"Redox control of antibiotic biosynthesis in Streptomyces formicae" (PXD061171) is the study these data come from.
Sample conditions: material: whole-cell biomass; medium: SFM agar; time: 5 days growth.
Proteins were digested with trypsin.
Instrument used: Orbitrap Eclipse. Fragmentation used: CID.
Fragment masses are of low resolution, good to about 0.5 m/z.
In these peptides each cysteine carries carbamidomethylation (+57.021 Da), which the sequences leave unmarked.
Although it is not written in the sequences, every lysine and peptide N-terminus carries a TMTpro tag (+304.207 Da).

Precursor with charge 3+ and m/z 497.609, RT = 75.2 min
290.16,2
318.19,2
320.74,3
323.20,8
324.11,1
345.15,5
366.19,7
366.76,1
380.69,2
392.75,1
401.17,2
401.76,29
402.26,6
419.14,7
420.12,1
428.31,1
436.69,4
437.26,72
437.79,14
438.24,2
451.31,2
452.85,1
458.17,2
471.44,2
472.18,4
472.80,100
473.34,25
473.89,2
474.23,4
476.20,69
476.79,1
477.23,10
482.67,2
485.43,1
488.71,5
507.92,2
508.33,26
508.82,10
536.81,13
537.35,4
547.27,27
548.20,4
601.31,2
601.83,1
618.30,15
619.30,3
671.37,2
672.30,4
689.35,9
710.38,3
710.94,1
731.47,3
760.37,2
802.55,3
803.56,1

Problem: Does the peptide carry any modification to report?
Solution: Negative.

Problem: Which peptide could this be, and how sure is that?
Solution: LAELAAAAGEDR
Certainty: secure, 99%
Other candidates: none close

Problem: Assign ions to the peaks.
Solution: b(7) 2+ 472.80, y(9) 2+ or b(6) 2+ 437.26, y(4) 476.20, b(5) 2+ 401.76, y(5) 547.27, b(8) 2+ 508.33, y(6) or b(3) 618.30, b(9) 2+ 536.81, y(7) 689.35, y(3) 419.14, y(7) 2+ 345.15, y(5) isotope 548.20, y(7)-NH3 672.30, b(5) 802.55, b(4) 731.47, y(8) 2+ 380.69, y(4)-H2O 458.17, y(3) isotope 420.12, b(5) isotope 803.56

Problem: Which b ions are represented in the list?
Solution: b4, b5, b7, b8 and b9.

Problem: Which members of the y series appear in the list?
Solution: y3, y4, y5, y7 and y8.